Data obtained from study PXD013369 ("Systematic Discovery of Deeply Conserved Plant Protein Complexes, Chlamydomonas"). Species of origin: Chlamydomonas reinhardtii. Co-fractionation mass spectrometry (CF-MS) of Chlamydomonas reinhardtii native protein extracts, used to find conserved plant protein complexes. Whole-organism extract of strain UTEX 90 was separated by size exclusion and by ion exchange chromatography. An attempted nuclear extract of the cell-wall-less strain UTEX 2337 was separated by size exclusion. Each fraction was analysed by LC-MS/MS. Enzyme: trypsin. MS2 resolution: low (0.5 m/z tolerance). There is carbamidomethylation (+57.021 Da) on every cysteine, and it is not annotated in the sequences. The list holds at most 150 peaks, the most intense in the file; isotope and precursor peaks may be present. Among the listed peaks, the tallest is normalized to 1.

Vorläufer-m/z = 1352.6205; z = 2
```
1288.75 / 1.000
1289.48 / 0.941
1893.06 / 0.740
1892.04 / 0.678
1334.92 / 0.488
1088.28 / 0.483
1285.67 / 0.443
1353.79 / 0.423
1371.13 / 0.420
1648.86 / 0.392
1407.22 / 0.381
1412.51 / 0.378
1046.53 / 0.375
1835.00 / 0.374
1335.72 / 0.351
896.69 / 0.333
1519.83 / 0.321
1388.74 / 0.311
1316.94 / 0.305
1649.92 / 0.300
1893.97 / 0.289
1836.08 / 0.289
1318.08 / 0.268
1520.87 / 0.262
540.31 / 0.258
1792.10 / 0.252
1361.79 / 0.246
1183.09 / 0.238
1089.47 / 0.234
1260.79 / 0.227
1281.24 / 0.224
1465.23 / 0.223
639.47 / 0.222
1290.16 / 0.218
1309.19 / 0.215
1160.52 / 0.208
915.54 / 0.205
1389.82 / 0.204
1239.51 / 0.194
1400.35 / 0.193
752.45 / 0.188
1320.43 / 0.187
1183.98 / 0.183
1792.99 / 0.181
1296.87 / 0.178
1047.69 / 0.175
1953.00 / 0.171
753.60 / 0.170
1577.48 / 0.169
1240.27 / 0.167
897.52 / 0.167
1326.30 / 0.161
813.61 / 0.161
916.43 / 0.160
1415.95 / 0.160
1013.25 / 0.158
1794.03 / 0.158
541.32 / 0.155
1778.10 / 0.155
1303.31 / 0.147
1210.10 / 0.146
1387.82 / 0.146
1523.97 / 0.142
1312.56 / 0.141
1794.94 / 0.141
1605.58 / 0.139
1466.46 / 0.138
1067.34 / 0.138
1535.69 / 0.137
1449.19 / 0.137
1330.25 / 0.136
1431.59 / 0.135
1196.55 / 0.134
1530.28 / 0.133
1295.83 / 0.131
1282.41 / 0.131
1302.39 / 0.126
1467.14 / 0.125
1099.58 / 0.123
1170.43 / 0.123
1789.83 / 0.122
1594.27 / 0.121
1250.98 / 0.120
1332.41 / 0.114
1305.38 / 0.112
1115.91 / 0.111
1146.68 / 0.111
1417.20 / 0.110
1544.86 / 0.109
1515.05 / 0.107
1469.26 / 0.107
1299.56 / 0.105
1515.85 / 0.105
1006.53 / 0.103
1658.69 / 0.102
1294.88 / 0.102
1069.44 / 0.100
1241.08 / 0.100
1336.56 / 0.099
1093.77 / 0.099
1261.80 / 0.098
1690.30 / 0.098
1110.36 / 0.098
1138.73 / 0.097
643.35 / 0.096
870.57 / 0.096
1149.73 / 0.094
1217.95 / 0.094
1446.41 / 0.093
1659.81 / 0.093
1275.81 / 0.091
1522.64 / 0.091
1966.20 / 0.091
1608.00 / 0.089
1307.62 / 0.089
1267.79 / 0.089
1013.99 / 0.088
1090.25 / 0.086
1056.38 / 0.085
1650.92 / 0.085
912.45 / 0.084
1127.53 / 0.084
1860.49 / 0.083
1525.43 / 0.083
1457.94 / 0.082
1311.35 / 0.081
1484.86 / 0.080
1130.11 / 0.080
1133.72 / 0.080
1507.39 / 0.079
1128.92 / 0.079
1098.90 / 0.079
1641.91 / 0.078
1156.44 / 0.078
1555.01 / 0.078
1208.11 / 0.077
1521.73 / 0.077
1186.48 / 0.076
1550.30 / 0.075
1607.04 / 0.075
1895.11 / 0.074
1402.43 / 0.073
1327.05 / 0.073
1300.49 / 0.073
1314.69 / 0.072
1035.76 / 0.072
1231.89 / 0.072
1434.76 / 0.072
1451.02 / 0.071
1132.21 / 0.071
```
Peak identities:
1893.06  y16 isotope
1892.04  y16
1648.86  y13
1046.53  y8
1835.00  y15
1519.83  y12
1388.74  y11
1649.92  y13 isotope
1836.08  y15 isotope
1520.87  y12 isotope
540.31  y4
1260.79  y10
639.47  y5
915.54  y7
1389.82  y11 isotope
752.45  y6
1047.69  y8 isotope
1953.00  b18
813.61  b8
1778.10  y14
1067.34  y19^2+
1789.83  b17
1658.69  b16
1261.80  y10 isotope
643.35  b6
870.57  b9
1659.81  b16 isotope
1641.91  b16-NH3
1231.89  y22^2+
Candidate peptides:
1. ELAEEAGLGGEEMQDVMYLVTEYK (0.99)
PTMs: none
Formula: C117H182N26O43S2
Error: -1.1 ppm
Matched intensity: 26%
Residues the ladder does not order: E1-L2, A3-E5, G7-L8, D15-V16, T21-K24